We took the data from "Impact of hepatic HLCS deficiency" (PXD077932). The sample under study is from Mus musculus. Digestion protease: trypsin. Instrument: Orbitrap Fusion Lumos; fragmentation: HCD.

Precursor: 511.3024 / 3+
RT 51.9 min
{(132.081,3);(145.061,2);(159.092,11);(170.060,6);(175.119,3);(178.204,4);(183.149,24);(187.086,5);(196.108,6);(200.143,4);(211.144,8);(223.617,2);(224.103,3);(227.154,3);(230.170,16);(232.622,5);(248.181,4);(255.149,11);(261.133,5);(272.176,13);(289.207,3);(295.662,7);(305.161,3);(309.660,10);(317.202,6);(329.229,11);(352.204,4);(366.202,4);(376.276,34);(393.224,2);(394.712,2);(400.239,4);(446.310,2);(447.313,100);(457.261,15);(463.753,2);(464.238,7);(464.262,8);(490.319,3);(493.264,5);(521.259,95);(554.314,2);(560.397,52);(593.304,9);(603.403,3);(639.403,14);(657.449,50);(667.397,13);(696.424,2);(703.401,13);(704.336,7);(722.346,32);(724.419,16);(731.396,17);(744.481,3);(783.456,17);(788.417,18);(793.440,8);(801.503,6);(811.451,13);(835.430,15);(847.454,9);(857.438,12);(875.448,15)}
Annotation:
ion	m/z
y1 +K[+229.1629]	376.276
y2 +A	447.313
y3 +L	560.397
y4 +P	657.449
y4^2	329.229
y5 +S	744.481
y6 +G	801.503
b1 +[+229.1629]-S	317.202
b2 +M[+15.9949]	464.238
b3 +G	521.259
b5 +PL	731.396
b6 +G	788.417
b7 +S	875.448
b2-64	400.239
b3-64	457.261
b4-64	554.314
b5-64	667.397
b6-64	724.419
b7-64	811.451
b7-18	857.438
a1	289.207
a3	493.264
a5	703.401
a7	847.454
internal GS	145.061
internal PL-28	183.149
internal PL	211.144
tag ion	230.170
Best match: [+229.1629]-SM[+15.9949]GPLGSPLAK[+229.1629] - 0.99
Modifications: a TMT 6/10/11-plex tag on the N-terminus, oxidation on M2 and a TMT 6/10/11-plex tag on K11
Elemental formula: C62[13C]8H120N14[15N]2O19S
Calculated monoisotopic mass: 1530.8845 Da
Error: +0.5 ppm
Bond coverage: 9 of 10
Protein match: Phosphoenolpyruvate carboxykinase, cytosolic [GTP] (Pck1, Q9Z2V4)
Location: 145-155
Neutral mass: 1530.885 Da
Specificity: one end was not made by the enzyme
Residues the ladder does not order: P4-L5